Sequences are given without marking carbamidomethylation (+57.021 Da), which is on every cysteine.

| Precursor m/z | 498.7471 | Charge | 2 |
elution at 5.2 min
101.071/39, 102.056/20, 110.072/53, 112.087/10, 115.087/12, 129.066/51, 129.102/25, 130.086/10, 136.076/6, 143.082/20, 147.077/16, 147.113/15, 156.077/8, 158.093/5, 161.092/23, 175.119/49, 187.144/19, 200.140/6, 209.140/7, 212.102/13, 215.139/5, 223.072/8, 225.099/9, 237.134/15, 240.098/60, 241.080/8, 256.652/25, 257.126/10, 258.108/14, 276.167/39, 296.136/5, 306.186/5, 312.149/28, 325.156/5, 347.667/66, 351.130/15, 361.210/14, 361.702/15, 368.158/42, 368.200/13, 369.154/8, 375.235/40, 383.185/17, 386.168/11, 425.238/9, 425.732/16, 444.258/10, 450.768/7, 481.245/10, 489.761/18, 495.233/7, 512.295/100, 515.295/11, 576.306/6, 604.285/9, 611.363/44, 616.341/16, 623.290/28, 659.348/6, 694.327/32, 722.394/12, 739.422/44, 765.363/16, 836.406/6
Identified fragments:
161.092: y2
225.099: b2
296.136: b3
495.233: b6
623.290: b7
312.149: b7^2
694.327: b8
347.667: b8^2
765.363: b9
383.185: b9^2
836.406: b10
143.082: y2-H2O
257.126: int(GAQ)
101.071: immonium Q
110.072: immonium H
Peptide: SHAAGAQAAAAA, probability 99%
PTMs: none | Elemental formula: C40H65N15O15 | Precursor mass error: +1.2 ppm | Explained intensity: 28% | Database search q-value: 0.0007 | Protein: Uncharacterized protein (CHLRE_11g467611v5, A0A2K3D7F6) | Protein positions: 393-404 | Precursor neutral mass: 995.480 Da | Termini: one end was not made by the enzyme | Residues the ladder does not order: S1-H2, A4-A6

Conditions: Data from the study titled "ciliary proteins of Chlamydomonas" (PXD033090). organism=Chlamydomonas reinhardtii. Recorded for this sample: strain: 21gr (CC-1690, mt+); genotype: wild type; material: cilia. The peptides come from proteins digested with trypsin. Mass spectrometer: Q Exactive HF. Fragmentation method: HCD.